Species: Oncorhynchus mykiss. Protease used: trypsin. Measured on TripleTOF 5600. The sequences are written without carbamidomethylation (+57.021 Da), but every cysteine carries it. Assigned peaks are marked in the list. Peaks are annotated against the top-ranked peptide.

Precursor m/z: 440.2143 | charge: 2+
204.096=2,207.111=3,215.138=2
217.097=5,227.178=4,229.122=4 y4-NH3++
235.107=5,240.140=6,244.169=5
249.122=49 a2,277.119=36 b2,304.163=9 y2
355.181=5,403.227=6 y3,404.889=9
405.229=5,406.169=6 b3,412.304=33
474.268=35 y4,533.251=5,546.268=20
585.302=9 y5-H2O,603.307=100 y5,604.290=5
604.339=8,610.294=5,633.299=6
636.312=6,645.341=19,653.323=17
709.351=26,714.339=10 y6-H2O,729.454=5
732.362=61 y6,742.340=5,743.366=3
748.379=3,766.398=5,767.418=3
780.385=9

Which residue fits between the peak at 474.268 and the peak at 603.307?
Difference 129.039, in line with glutamate (E) (residue mass 129.043).

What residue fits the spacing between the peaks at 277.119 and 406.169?
Delta = 129.050; match: glutamate (E) (residue mass 129.043).

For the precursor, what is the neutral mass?
The m/z less the proton mass (1.00728), all multiplied by 2, is 878.414 Da.

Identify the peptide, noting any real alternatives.
FEEAVER
Confidence in the match: 99%